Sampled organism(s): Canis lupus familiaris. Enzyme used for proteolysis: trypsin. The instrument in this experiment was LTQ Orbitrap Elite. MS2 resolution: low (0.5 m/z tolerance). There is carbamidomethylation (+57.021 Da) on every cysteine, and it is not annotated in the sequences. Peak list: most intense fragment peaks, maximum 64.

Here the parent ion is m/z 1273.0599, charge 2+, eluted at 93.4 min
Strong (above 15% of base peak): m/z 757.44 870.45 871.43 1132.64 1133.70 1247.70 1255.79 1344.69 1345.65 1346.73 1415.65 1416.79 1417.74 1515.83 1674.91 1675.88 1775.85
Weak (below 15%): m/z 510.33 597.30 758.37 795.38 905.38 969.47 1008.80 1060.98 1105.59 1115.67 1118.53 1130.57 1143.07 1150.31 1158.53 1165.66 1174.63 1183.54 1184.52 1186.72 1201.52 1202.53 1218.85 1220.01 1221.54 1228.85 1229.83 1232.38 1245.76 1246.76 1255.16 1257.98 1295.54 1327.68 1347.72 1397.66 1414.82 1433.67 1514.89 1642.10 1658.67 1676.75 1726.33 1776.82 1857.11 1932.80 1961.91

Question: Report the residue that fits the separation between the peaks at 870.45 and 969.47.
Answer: It works out to 99.02, which fits valine (V) (residue mass 99.07).

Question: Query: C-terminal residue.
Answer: R, arginine.

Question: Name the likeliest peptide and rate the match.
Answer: YFNCGQTCVAPDYVLCSPHTR [firm, 99%]

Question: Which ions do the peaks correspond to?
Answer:
* 510.33 = y4
* 597.30 = y5
* 757.44 = y6
* 870.45 = y7
* 969.47 = y8
* 1132.64 = y9
* 1247.70 = y10
* 1344.69 = y11
* 1415.65 = y12
* 1514.89 = y13
* 1674.91 = y14
* 1775.85 = y15
* 1060.98 = y18 2+
* 871.43 = b7
* 1130.57 = b9
* 1201.52 = b10
* 1675.88 = b14
* 1115.67 = y9-NH3
* 1327.68 = y11-NH3
* 1397.66 = y12-H2O
* 1183.54 = b10-H2O
* 1184.52 = b10-NH3
* 1658.67 = b14-NH3
* 758.37 = y6 M+1
* 1133.70 = y9 M+1
* 1345.65 = y11 M+1
* 1416.79 = y12 M+1
* 1676.75 = b14 M+1
* 1776.82 = y15 M+1